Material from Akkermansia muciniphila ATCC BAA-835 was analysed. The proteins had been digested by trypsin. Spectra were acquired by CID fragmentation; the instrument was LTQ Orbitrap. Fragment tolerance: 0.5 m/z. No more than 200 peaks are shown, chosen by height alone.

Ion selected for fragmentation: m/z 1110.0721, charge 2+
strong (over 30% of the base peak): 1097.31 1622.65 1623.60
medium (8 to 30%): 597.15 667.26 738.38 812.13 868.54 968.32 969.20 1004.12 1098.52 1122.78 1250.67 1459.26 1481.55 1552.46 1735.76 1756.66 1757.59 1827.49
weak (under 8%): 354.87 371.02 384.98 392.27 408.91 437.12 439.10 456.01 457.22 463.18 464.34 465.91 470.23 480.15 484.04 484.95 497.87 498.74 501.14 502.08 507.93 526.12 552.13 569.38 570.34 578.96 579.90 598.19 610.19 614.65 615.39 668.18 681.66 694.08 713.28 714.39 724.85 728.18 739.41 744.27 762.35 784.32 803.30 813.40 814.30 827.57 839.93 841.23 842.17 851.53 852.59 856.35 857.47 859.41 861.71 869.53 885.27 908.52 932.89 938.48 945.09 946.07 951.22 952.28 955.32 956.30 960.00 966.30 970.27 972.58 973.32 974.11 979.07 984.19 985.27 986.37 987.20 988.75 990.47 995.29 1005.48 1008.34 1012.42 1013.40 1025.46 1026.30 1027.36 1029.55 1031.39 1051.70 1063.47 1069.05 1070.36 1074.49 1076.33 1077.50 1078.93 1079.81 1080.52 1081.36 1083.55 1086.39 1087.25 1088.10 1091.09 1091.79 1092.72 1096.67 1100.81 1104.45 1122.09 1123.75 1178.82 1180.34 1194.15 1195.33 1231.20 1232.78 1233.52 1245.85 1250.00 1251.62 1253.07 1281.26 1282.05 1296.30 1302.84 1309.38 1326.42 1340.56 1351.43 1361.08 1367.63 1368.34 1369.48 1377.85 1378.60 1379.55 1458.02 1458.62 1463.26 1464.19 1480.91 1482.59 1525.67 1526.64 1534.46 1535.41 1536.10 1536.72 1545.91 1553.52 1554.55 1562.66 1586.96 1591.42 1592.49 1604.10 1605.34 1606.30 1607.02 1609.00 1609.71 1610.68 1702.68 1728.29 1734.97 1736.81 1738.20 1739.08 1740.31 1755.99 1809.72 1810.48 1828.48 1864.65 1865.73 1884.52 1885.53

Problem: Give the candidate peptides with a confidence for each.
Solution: IVAAELPFQQPSSLAGFAGC[Carbamidomethyl]R
Assignment confidence: almost certain

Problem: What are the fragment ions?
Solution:
463.18 → y4
610.19 → y5
667.26 → y6
738.38 → y7
938.48 → y9
1025.46 → y10
1250.67 → y12
1378.60 → y13
1525.67 → y14
1622.65 → y15
812.13 → y15++
1735.76 → y16
868.54 → y16++
1864.65 → y17
932.89 → y17++
968.32 → y18++
1004.12 → y19++
484.04 → b5
597.15 → b6
841.23 → b8
969.20 → b9
1097.31 → b10
1481.55 → b14
1552.46 → b15
1609.71 → b16
1756.66 → b17
1233.52 → y12-NH3
952.28 → b9-NH3
1080.52 → b10-NH3
569.38 → a6
464.34 → y4 13C
484.95 → b5 13C
598.19 → b6 13C
668.18 → y6 13C
739.41 → y7 13C
842.17 → b8 13C
970.27 → b9 13C
1081.36 → b10-NH3 13C
1251.62 → y12 13C
1379.55 → y13 13C
1482.59 → b14 13C
1526.64 → y14 13C
1553.52 → b15 13C
1610.68 → b16 13C
1623.60 → y15 13C
1736.81 → y16 13C
1757.59 → b17 13C
1865.73 → y17 13C